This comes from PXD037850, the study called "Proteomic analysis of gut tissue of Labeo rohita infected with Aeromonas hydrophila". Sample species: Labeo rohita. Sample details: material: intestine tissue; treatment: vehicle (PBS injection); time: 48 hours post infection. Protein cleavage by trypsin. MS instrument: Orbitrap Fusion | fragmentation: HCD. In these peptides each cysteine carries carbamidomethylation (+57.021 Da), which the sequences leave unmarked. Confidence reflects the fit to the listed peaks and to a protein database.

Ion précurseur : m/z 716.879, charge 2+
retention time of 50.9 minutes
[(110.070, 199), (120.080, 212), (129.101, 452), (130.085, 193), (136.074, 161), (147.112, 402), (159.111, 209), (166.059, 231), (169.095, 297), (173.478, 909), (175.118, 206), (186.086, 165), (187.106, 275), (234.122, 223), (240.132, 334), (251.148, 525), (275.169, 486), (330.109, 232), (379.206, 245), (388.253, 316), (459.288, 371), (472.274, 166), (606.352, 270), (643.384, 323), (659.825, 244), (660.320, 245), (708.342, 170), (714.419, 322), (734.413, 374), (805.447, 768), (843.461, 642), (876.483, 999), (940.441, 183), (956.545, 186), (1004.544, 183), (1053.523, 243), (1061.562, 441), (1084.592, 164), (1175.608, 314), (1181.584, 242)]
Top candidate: VSANGQAAQFALGAK
Conf.: 99%
Alternative assignments: n/a
Modifications: none
Calculated monoisotopic mass: 1431.7470 Da
Measured neutral mass: 1431.743 Da
Stretches of unproven order: V1-S2, G13-A14
What each peak is: [(120.080, "Imm-F"), (129.101, "y1-H2O"), (130.085, "y1-NH3"), (147.112, "y1"), (159.111, "a2"), (169.095, "b2-H2O"), (186.086, "internal-AN"), (187.106, "b2"), (240.132, "b3-H2O"), (275.169, "y3"), (388.253, "y4"), (459.288, "y5"), (606.352, "y6"), (734.413, "y7"), (805.447, "y8"), (876.483, "y9"), (1004.544, "y10"), (1061.562, "y11"), (1175.608, "y12")]